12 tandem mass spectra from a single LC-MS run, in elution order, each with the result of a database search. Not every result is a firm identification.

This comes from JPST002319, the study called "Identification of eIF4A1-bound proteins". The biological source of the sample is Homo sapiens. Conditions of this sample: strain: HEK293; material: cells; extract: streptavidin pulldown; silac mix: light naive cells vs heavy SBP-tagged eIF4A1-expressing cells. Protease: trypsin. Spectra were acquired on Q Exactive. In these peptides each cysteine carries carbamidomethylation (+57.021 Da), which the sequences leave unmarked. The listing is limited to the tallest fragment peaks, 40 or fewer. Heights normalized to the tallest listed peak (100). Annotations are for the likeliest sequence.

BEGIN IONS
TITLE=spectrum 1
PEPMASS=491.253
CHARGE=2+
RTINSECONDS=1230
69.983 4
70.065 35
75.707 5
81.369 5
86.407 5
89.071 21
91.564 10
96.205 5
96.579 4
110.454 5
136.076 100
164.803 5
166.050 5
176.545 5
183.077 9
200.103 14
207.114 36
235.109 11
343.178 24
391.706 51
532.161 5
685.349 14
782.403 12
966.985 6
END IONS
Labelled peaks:
ion	m/z
imm(P)	70.065
b2-NH3	183.077
b2	200.103
y7^2+	343.178
y8^2+	391.706
y7	685.349
y8	782.403
Leading candidate: AQPPSSAASR[Label:13C(6)15N(4)]
P(correct): 60%
Runners-up: n/a

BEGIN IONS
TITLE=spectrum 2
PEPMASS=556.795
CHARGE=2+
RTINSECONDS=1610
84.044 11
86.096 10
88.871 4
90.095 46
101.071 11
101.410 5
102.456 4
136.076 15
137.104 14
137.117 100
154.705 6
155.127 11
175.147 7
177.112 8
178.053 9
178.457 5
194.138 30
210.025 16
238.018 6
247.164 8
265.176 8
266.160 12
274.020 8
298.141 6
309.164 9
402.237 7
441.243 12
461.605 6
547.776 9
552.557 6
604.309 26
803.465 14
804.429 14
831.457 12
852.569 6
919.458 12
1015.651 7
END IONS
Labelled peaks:
ion	m/z
imm(Q-NH3)	84.044
imm(L/I)	86.096
imm(Q)	101.071
imm(Y)	136.076
b2-NH3	177.112
b2	194.138
b3	309.164
y4	441.243
y5	604.309
y7	804.429
y8	919.458
Leading candidate: GK[Label:13C(6)15N(2)]DSLYAQGR[Label:13C(6)15N(4)]
P(correct): 65%
Runners-up: n/a

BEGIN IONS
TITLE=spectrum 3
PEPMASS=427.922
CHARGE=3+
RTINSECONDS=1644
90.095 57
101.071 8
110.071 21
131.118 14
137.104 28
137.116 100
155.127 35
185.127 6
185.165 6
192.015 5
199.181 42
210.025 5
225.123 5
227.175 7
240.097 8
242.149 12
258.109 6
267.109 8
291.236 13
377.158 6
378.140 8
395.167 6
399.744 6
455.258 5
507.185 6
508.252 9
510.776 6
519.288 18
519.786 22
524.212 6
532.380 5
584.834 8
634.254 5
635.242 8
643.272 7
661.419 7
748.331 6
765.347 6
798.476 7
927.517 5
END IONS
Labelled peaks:
ion	m/z
imm(Q)	101.071
imm(H)	110.071
y1-H2O	137.116
y1	155.127
a2	199.181
b2	227.175
y2	291.236
int(QEH-H2O)	377.158
int(QEH)	395.167
y6^2+	399.744
y7-H2O^2+	455.258
int(LQEH)	508.252
y8-H2O^2+	519.288
y8-NH3^2+	519.786
int(QEHE)	524.212
y4	532.380
y9^2+	584.834
y5	661.419
y6	798.476
y7	927.517
Leading candidate: ILQEHEQIK[Label:13C(6)15N(2)]K[Label:13C(6)15N(2)]
P(correct): 99%
Runners-up: n/a
Mods: a heavy SILAC label on K9 and a heavy SILAC label on K10
Bond coverage: 8 of 9
Order not fixed by the main ion series: Q7-I8

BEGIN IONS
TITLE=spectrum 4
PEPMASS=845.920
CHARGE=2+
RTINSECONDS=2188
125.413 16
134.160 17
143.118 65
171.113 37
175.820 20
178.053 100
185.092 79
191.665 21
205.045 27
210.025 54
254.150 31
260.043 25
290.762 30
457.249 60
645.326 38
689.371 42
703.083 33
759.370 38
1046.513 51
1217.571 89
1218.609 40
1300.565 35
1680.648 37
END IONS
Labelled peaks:
ion	m/z
a2	143.118
b2	171.113
b3-H2O	254.150
y4	457.249
b7	645.326
y7	759.370
b11	1046.513
y12	1217.571
Leading candidate: GLTTTGNSSLNSTSNTK[Label:13C(6)15N(2)]
P(correct): 90%
Runners-up: n/a
Mods: a heavy SILAC label on K17
Bond coverage: 6 of 16
Order not fixed by the main ion series: G1-L2, G6-N7, S8-L10, S12-T13, S14-K17

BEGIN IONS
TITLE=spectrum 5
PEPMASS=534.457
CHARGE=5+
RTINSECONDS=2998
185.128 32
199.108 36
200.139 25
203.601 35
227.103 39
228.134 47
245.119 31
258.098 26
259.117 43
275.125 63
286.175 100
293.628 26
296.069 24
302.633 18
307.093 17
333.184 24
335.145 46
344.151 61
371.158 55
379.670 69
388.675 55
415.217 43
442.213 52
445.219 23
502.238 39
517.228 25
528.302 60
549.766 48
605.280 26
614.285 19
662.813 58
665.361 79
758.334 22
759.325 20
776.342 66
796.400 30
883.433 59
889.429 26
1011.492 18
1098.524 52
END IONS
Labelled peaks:
ion	m/z
y1	185.128
y3-H2O^2+	199.108
int(IN-CO)	200.139
int(PE)	227.103
int(IN)	228.134
b4^2+	259.117
b2	275.125
y2	286.175
b5-H2O^2+	293.628
b5^2+	302.633
y5^2+	333.184
b6-H2O^2+	344.151
b3-H2O	371.158
b7-H2O^2+	379.670
b7^2+	388.675
y3	415.217
b8^2+	445.219
b9^2+	502.238
b4	517.228
y4	528.302
y9^2+	549.766
y10-H2O^2+	605.280
y10^2+	614.285
y11^2+	662.813
y5	665.361
b7-H2O	758.334
b7	776.342
y6	796.400
y7	883.433
b8	889.429
y8	1011.492
y9	1098.524
Leading candidate: HHNQSTAINLNNPESQSMHLETR[Label:13C(6)15N(4)]
P(correct): 99%
Runners-up: n/a
Mods: a heavy SILAC label on R23
Bond coverage: 17 of 22
Order not fixed by the main ion series: N3-Q4, T6-A7, L10-N12

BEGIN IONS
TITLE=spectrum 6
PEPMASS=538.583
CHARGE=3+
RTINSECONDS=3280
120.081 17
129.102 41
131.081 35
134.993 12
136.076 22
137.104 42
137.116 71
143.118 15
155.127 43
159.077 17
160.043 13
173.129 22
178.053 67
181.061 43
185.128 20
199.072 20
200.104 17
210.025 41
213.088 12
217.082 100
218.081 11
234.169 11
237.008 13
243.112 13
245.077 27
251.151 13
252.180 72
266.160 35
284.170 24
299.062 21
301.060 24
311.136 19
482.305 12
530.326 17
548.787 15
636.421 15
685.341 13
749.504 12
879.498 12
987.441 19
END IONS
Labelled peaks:
ion	m/z
imm(F)	120.081
y1-H2O	137.116
y1	155.127
a2	217.082
b2	245.077
y2-H2O	266.160
y2	284.170
y4	482.305
y9^2+	548.787
y12^2+	685.341
Leading candidate: DEDSAGCHLFVVEK[Label:13C(6)15N(2)]
P(correct): 80%
Runners-up: n/a

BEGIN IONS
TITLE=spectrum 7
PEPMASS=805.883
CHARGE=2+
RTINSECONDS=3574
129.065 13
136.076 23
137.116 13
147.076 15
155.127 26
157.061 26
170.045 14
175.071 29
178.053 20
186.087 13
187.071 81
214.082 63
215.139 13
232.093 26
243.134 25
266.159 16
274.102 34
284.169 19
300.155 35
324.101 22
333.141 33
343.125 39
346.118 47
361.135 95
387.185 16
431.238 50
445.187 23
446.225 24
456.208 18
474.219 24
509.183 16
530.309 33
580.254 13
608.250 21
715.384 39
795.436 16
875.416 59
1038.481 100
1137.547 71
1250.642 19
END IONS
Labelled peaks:
ion	m/z
imm(Y)	136.076
y1-H2O	137.116
a2	147.076
y1	155.127
b2-H2O	157.061
b2	175.071
int(GQ)	186.087
int(GE)	187.071
b3-H2O	214.082
int(EI-CO)	215.139
b3	232.093
int(EI)	243.134
y2-H2O	266.159
int(SGE)	274.102
y2	284.169
int(GEI)	300.155
int(YC)	324.101
a4	333.141
b4-H2O	343.125
int(CGQ)	346.118
b4	361.135
int(SGEI)	387.185
y3	431.238
int(CGQV)	445.187
a5	446.225
b5-H2O	456.208
b5	474.219
int(YCGQ)	509.183
y4	530.309
y6	715.384
y7	875.416
y8	1038.481
y9	1137.547
y10	1250.642
Leading candidate: SSGEIVYCGQVFEK[Label:13C(6)15N(2)]
P(correct): 99%
Runners-up: n/a
Mods: a heavy SILAC label on K14
Bond coverage: 11 of 13
Order not fixed by the main ion series: G9-Q10

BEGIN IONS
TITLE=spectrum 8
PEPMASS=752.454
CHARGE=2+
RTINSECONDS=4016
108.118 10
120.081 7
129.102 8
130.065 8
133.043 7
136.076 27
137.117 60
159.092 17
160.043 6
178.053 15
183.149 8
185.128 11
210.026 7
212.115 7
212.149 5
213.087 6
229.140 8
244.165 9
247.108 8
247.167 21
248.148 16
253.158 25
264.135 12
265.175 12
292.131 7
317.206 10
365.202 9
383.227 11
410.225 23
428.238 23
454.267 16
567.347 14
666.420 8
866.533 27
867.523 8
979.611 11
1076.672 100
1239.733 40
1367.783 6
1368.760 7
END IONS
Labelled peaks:
ion	m/z
imm(Y)	136.076
y1	185.128
b2-H2O	247.167
b2-NH3	248.148
int(QY-CO)	264.135
b2	265.175
int(QY)	292.131
y3	383.227
b3-H2O	410.225
b3	428.238
y4	454.267
y5	567.347
y6	666.420
y8	866.533
y9	979.611
y10	1076.672
y11	1239.733
y12	1367.783
Leading candidate: K[Label:13C(6)15N(2)]QYPISLVLAPTR[Label:13C(6)15N(4)]
P(correct): 99%
Runners-up: n/a
Mods: a heavy SILAC label on K1 and a heavy SILAC label on R13
Bond coverage: 10 of 12
Order not fixed by the main ion series: S6-L7, P11-T12

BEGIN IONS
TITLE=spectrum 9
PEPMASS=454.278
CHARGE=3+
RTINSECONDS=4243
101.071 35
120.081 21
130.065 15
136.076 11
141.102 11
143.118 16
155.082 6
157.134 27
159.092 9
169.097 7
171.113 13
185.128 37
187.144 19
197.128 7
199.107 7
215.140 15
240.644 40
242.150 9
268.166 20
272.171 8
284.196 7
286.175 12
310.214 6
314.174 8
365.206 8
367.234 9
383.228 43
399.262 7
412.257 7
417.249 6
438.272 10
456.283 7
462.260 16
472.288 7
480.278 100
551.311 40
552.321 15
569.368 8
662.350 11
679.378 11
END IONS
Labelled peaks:
ion	m/z
imm(Q)	101.071
int(AP-CO)	141.102
int(LG-CO)	143.118
a2	157.134
int(AP)	169.097
int(LG)	171.113
b2	185.128
int(TL-CO)	187.144
int(TL-H2O)	197.128
int(PT)	199.107
int(TL)	215.140
y4^2+	240.644
int(LQ)	242.150
b3-H2O	268.166
int(LLG)	284.196
b3	286.175
y3	383.228
b4	399.262
int(LGLQ)	412.257
y4	480.278
y5	551.311
b6	569.368
y6-NH3	662.350
y6	679.378
Leading candidate: LATLLGLQAPPTR[Label:13C(6)15N(4)]
P(correct): 98%
Runners-up: n/a
Mods: a heavy SILAC label on R13
Bond coverage: 8 of 12
Order not fixed by the main ion series: L1-A2, L5-G6, P11-R13

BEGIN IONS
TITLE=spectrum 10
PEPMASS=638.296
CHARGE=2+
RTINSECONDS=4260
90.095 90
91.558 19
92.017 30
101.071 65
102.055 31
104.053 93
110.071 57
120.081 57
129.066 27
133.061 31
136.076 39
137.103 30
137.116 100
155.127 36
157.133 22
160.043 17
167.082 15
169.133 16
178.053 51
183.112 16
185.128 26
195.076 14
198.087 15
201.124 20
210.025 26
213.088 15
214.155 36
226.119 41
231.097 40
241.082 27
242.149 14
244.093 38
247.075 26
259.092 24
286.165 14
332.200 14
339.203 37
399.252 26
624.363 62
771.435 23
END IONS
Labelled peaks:
ion	m/z
imm(Q)	101.071
a1	102.055
imm(M)	104.053
imm(F)	120.081
y1-H2O	137.116
y1	155.127
a2	231.097
b2-H2O	241.082
b2	259.092
y2	286.165
int(PQL)	339.203
y3	399.252
y5	624.363
y6	771.435
Leading candidate: EEMDFPQLMK[Label:13C(6)15N(2)]
P(correct): 99%
Runners-up: n/a
Mods: a heavy SILAC label on K10
Bond coverage: 6 of 9
Order not fixed by the main ion series: M3-D4, P6-Q7

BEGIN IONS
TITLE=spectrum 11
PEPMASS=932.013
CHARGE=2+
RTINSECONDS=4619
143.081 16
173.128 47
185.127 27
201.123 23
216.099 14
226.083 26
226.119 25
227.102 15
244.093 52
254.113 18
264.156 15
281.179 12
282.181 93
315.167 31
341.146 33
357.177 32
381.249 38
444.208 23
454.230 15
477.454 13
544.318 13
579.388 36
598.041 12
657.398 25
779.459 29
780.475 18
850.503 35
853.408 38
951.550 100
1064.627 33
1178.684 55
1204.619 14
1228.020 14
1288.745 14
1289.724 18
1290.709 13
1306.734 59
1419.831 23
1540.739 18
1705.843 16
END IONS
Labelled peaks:
ion	m/z
int(AA)	143.081
a2	173.128
y1	185.127
b2	201.123
int(NE-CO)	216.099
int(NE-H2O)	226.083
int(NE)	244.093
y2	282.181
b3	315.167
int(NEL)	357.177
y3	381.249
b4	444.208
y5	579.388
y7	779.459
y8	850.503
y9	951.550
y10	1064.627
y11	1178.684
y12-NH3	1289.724
y12	1306.734
y13	1419.831
Leading candidate: TVNELQNLTAAEVVVPR[Label:13C(6)15N(4)]
P(correct): 99%
Runners-up: n/a
Mods: a heavy SILAC label on R17
Bond coverage: 13 of 16
Order not fixed by the main ion series: T1-V2, A11-E12

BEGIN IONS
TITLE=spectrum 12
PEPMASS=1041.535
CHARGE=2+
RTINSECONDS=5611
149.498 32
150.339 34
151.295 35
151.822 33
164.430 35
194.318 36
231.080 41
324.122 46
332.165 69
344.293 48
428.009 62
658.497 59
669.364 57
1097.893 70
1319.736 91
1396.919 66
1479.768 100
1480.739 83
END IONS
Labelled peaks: no ion series assigned
Leading candidate: unknown